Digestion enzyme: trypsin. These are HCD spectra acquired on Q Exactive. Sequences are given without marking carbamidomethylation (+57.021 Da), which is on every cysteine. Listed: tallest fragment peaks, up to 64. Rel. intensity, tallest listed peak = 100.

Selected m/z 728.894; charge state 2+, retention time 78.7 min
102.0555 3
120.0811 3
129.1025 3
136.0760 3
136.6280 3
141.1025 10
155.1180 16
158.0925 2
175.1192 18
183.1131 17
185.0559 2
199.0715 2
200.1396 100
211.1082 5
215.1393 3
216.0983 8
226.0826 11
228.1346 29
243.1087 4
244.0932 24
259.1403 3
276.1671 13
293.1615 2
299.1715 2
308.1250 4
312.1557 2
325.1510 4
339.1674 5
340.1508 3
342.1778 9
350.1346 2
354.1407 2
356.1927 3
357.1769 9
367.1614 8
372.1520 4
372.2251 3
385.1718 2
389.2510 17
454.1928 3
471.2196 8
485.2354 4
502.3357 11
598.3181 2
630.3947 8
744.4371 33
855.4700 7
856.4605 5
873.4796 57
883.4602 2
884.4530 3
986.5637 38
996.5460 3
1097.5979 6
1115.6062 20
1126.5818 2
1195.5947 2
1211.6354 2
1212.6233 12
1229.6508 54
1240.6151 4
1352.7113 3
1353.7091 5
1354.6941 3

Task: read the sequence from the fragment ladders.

Converting the precursor at m/z 728.894 (2+) to neutral mass gives 1455.773 Da.

The y ions, taken from the C-terminus, build up from water plus a proton (19.018):
y1 175.1192: +156.1014 = R
y2 276.1671: +101.0479 = T
y3 389.2510: +113.0839 = L/I
y4 502.3357: +113.0847 = L/I
y5 630.3947: +128.0590 = Q
y6 744.4371: +114.0424 = N
y7 873.4796: +129.0425 = E
y8 986.5637: +113.0841 = L/I
y9 1115.6062: +129.0425 = E
y10 1229.6508: +114.0446 = N
Between the last y ion and the whole peptide (MH+): 227.13 = a gap that could be A + R, or L/I + N, or Q + V

b ladder (N-terminus first), start = proton (1.007):
b2 228.1346: +227.1273 = a gap that could be A + R, or L/I + N, or Q + V
b3 342.1778: +114.0432 = N
b4 471.2196: +129.0418 = E

Reading, N- to C-terminus: {227.1273}NELENQLLTR (unresolved stretches are given as masses). Leu and Ile weigh the same, so both are written L.

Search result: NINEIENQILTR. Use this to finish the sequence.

Gap 227.1273 -> NI (227.127)
Whole peptide: calculated 1455.768 Da, measured 1455.773.

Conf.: secure, 99%
Peak assignments:
- 175.1192: y1
- 276.1671: y2
- 389.2510: y3
- 502.3357: y4
- 630.3947: y5
- 744.4371: y6
- 873.4796: y7
- 986.5637: y8
- 1115.6062: y9
- 1229.6508: y10
- 228.1346: b2
- 342.1778: b3
- 471.2196: b4
- 158.0925: y1-NH3
- 259.1403: y2-NH3
- 372.2251: y3-NH3
- 855.4700: y7-H2O
- 856.4605: y7-NH3
- 1097.5979: y9-H2O
- 1211.6354: y10-H2O
- 1212.6233: y10-NH3
- 211.1082: b2-NH3
- 325.1510: b3-NH3
- 454.1928: b4-NH3
- 200.1396: a2
- 215.1393: LT internal
- 216.0983: NE-CO internal
- 226.0826: NE-H2O internal
- 243.1087: NQ internal
- 244.0932: NE internal
- 339.1674: INE-H2O internal
- 354.1407: ENQ-H2O internal
- 356.1927: NQI internal
- 357.1769: INE internal
- 372.1520: ENQ internal
- 485.2354: IENQ internal
- 102.0555: E immonium